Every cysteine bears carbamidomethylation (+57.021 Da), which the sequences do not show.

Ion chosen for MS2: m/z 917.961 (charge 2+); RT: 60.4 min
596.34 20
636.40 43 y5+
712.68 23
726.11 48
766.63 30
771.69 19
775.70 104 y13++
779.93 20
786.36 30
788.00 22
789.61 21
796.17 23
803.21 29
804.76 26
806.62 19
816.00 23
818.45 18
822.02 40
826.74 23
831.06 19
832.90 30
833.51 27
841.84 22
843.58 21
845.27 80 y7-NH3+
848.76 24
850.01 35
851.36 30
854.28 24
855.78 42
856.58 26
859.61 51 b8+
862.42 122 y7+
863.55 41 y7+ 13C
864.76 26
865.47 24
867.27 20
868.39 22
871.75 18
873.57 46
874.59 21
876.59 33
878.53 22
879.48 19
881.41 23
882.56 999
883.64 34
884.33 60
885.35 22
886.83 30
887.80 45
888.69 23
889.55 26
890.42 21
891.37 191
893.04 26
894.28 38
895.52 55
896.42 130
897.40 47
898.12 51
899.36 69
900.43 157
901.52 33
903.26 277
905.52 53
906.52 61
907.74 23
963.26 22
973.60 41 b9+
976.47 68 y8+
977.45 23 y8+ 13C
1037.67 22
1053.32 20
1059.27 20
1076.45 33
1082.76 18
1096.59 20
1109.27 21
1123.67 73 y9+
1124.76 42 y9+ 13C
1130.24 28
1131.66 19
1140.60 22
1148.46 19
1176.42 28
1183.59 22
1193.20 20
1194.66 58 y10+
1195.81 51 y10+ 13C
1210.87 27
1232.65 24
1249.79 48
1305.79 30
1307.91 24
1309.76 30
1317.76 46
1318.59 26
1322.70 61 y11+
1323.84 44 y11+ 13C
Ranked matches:
1. GLDVKQAFNPEGEFQR	almost certain, 99%
Modifications: none | Molecular formula: C81H123N23O26 | Theoretical neutral mass: 1833.9010 Da | Bond coverage: 7 of 15 | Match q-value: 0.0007 | Source protein: Myotilin (Myot, Q9JIF9) | Protein positions: 468-483 | Residues the ladder does not order: G1-D3, V4-K5, P10-E11, G12-R16

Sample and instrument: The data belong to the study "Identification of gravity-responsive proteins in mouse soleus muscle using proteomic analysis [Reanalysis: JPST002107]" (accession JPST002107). Biological source: Mus musculus. Proteomic study of mouse soleus muscle under altered gravity (spaceflight, hypergravity and hindlimb unloading) to find gravity-responsive proteins linked to muscle and bone loss. Muscles from male C57BL/6J mice were analysed against matched controls, and soluble and insoluble protein fractions appear to have been measured separately. Protein digestion was performed with trypsin. The mass spectrometer used was LTQ Orbitrap Elite, with CID as the fragmentation method. MS2 resolution: low (0.5 m/z tolerance).